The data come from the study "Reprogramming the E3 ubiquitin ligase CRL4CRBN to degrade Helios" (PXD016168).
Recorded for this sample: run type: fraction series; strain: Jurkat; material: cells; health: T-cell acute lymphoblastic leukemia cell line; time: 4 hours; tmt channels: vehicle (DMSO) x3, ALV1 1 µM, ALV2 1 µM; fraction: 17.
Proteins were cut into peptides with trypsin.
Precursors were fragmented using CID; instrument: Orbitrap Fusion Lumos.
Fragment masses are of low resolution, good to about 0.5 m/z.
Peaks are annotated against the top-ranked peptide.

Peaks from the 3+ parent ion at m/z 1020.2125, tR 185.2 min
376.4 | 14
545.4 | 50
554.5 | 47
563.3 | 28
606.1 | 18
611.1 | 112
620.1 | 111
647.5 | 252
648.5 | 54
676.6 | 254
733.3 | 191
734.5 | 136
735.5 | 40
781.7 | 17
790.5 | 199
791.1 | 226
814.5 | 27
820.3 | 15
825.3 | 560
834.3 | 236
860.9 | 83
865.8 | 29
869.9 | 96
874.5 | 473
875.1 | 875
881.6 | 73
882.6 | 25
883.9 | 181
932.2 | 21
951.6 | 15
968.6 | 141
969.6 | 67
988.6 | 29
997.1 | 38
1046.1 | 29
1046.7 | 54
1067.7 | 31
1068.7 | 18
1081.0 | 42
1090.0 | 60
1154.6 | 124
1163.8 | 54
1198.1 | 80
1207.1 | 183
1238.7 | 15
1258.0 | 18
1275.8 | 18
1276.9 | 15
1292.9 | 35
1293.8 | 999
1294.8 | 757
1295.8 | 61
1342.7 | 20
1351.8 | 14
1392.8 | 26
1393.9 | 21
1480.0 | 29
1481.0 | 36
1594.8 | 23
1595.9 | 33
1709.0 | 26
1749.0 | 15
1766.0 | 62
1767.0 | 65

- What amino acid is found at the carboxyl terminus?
  K, that is, lysine.

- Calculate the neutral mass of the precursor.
  It comes to 3057.616 Da, via (m/z − 1.00728) × 3.

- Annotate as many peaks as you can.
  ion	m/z
y1 +K(tmt)	376.4
y4 +PSS	647.5
y5 +S	734.5
y6 +F	881.6
y7 +S	968.6
y8 +V	1067.7
y10 +PE	1293.8
y11 +V	1392.8
y12 +S	1480.0
y13 +D	1594.8
b3 +(tmt)-AMI	545.4
b6 +PGD	814.5
b7 +H	951.6
b9++ +SS	563.3
b10 +I	1238.7
b10++	620.1
b11 +I	1351.8
b11++	676.6
b12++ +I	733.3
b13++ +D	790.5
b14++ +S	834.3
b15 +V	1766.0
b15++	883.9
b16++ +P	932.2
b21++	1207.1
b10-H2O++	611.1
b14-H2O++	825.3
b15-H2O++	874.5
b20-H2O++ or b20-NH3++	1154.6
b21-H2O++ or b21-NH3++	1198.1
y4 isotope	648.5
y5 isotope	735.5
y6 isotope	882.6
y7 isotope	969.6
y8 isotope	1068.7
y10 isotope	1294.8
y11 isotope	1393.9
b15 isotope	1767.0

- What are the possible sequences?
  (tmt)-AMIPGDHSSIIIDSVPEVSFSPSSK(tmt) - almost certain

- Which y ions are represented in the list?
  y1, y4, y5, y6, y7, y8, y10, y11, y12 and y13.

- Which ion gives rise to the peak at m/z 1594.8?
  You are looking at y13 at m/z 1594.8, which corresponds to the last 13 residues (DSVPEVSFSPSSK), charge 1+.